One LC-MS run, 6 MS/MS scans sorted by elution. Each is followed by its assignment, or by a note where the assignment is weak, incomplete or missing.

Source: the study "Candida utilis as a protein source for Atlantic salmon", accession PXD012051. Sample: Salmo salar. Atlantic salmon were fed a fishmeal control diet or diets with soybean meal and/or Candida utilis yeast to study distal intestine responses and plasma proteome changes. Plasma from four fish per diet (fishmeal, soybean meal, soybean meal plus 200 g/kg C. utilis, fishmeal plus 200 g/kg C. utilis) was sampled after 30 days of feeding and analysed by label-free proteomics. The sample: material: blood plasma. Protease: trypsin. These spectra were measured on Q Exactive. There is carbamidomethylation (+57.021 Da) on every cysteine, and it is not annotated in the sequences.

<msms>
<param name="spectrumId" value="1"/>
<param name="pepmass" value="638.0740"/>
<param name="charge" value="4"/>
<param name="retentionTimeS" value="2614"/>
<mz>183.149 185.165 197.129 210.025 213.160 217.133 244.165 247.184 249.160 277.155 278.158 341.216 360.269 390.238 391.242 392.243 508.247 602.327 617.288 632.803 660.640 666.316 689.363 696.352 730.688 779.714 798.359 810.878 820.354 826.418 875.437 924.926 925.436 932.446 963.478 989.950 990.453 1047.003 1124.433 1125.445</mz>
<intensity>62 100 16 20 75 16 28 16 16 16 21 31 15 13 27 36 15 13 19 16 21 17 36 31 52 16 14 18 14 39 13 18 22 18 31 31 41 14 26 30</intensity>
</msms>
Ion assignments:
mz,ion
244.165,y(2)
341.216,y(3)
602.327,y(6)
689.363,y(7)
826.418,y(8)
963.478,y(9)
696.352,y(12)²⁺
810.878,y(14)²⁺
932.446,y(16)²⁺
989.950,y(17)²⁺
213.160,b(2)
185.165,a(2)
990.453,y(17)²⁺ isotope
First choice: VLFPIDDKNDKHYHHSFGGPPK isolated at M+1
Confidence in the match: 98%
Competing matches: none in contention
Order not fixed by the main ion series: V1-L2, F3-I5, D7-K8, N9-D10, K11-Y13, F17-G19, P21-K22

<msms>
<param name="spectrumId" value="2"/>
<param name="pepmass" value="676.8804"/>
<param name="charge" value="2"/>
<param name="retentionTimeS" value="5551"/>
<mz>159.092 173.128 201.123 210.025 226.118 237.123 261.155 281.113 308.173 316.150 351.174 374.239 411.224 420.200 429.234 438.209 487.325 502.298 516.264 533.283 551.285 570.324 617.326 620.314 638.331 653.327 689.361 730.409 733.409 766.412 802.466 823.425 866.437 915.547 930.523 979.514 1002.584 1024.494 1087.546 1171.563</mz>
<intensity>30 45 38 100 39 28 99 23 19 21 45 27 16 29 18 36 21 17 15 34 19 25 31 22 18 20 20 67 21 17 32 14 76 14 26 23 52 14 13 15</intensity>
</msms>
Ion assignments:
mz,ion
261.155,y(2)
374.239,y(3)
487.325,y(4)
802.466,y(7)
915.547,y(8)
1002.584,y(9)
570.324,y(10)²⁺
351.174,b(3)
438.209,b(4)
551.285,b(5)
638.331,b(6)
866.437,b(8)
979.514,b(9)
420.200,b(4)-H2O
533.283,b(5)-H2O
620.314,b(6)-H2O
733.409,b(7)-H2O
173.128,int SI-CO
201.123,int SI
316.150,int SID
429.234,int ISID
First choice: (+43.01)-GIHSISIDLINK
Confidence in the match: 85%
Competing matches: something unlisted, 15%
Order not fixed by the main ion series: G1-I2, I7-D8, N11-K12

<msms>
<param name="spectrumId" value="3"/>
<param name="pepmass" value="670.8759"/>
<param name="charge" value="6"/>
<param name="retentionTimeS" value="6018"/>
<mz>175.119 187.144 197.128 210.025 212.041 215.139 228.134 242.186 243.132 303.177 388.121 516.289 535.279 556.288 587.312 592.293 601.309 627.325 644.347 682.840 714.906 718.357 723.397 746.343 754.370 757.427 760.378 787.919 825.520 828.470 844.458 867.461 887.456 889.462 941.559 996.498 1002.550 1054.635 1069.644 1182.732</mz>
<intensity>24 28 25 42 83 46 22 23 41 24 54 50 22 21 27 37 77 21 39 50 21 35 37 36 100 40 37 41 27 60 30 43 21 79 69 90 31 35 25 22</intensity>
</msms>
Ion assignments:
mz,ion
175.119,y(1)
303.177,y(2)
516.289,y(4)
644.347,y(5)
757.427,y(6)
828.470,y(7)
941.559,y(8)
1054.635,y(9)
1182.732,y(10)
243.132,b(2)
601.309,b(11)²⁺
682.840,b(12)²⁺
718.357,b(13)²⁺
627.325,y(5)-NH3
535.279,b(10)-H2O²⁺
215.139,a(2)
228.134,int VQ
242.186,int IK
First choice: ELTPRPHAGQNYATISGLRPGTEYIIKIIALQNVQR isolated at M+2
Confidence in the match: 90%
Competing matches: none in contention
Order not fixed by the main ion series: E1-L2, T3-N11, T14-I26, N33-V34

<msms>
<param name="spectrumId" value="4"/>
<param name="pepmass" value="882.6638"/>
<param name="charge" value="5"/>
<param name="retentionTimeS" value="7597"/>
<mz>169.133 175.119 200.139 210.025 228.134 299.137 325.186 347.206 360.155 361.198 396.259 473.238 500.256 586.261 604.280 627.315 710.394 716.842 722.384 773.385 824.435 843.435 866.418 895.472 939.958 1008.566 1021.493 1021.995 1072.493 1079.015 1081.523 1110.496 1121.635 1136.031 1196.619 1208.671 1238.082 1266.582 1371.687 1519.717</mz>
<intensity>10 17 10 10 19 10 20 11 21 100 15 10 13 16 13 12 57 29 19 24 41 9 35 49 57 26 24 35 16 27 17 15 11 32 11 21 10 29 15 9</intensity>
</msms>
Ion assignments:
mz,ion
175.119,y(1)
500.256,y(4)
710.394,y(6)
824.435,y(7)
895.472,y(8)
1121.635,y(10)
1208.671,y(11)
1196.619,y(33)³⁺
722.384,b(6)
1081.523,b(9)
299.137,a(2)
325.186,int PVQ
360.155,int PFD
396.259,int KPGL
473.238,int LPFD
604.280,int PFDIM
627.315,int PGLPFD
First choice: YYKPGLPFDIMIQVGFQDGSPAHNVPVQVSLLANPITSHR isolated at M+3
Confidence in the match: 65%
Competing matches: YYKPGLPFDIMIQVGFQDGSPAHN(+0.98)VPVQVSLLANPITSHR isolated at M+2, 15%; something unlisted, 20%

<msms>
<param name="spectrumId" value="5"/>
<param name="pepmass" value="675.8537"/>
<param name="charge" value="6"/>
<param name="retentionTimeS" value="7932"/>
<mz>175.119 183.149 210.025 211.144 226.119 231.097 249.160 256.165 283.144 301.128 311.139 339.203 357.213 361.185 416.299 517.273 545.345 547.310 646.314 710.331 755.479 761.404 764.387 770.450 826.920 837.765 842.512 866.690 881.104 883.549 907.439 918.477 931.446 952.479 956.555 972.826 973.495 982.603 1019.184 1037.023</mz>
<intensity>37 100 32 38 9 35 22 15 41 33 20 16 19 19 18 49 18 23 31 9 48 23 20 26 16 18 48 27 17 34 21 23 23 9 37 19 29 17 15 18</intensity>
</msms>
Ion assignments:
mz,ion
175.119,y(1)
416.299,y(3)
545.345,y(4)
755.479,y(6)
842.512,y(7)
956.555,y(8)
547.310,y(9)²⁺
761.404,y(13)²⁺
826.920,y(14)²⁺
837.765,y(21)³⁺
918.477,y(23)³⁺
972.826,y(24)³⁺
First choice: VLPIYFVYHYLETTSRWNIMGLEEHNSPLELKR isolated at M+2
Confidence in the match: 85%
Competing matches: something unlisted, 15%
Order not fixed by the main ion series: V1-H9, L11-E12, T13-I19, G21-E24, P28-L29, L31-K32

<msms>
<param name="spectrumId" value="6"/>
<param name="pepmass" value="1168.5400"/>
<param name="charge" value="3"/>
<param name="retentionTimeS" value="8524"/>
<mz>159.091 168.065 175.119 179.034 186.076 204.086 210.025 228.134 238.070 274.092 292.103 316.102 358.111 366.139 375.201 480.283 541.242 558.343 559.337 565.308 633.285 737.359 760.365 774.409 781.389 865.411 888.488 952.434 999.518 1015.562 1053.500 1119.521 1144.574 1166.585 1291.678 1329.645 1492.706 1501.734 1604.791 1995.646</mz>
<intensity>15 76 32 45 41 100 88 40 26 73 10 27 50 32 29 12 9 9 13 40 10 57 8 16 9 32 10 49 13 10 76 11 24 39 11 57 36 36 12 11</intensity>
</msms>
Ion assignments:
mz,ion
175.119,y(1)
565.308,y(4)
737.359,y(6)
865.411,y(7)
1053.500,y(9)
1166.585,y(10)
1329.645,y(11)
1492.706,y(12)
159.091,W immonium
First choice: GFGDLQSASGEFWLGNDNLYYLTSQGDYNLR isolated at M+3
Confidence in the match: 65%
Competing matches: GFGDLQSASGEFWLGN(+0.98)DNLYYLTSQGDYNLR isolated at M+2, 10%; GFGDLQSASGEFWLGNDN(+0.98)LYYLTSQGDYNLR isolated at M+2, 10%; something unlisted, 15%